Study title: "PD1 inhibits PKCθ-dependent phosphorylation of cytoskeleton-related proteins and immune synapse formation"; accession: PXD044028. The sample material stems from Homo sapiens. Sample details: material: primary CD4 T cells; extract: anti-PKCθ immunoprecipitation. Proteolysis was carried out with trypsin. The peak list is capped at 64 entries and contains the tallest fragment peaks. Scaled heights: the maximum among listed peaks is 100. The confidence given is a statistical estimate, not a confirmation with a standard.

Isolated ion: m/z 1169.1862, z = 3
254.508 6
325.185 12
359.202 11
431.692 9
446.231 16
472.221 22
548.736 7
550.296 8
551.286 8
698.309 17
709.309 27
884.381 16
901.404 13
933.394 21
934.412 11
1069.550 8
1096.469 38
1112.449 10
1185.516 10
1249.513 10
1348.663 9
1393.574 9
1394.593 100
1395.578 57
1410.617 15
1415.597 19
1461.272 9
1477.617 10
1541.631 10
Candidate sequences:
- TEPGIGPEGNM(ox)STGAPQPNLM(ox)PSNPDSGMYSPSR (toss-up, 60%)
Peak assignments: internal PNL (325.185), y3 (359.202), y4 (446.231), internal PNLM(ox) (472.221), y10^2 (548.736), internal PQPNL (550.296), y8 (884.381), y17-CH4SO^2 (901.404), y17^2 (933.394), b10-H2O (934.412), y10 (1096.469), y13 (1394.593), b15 (1415.597), y14 (1541.631)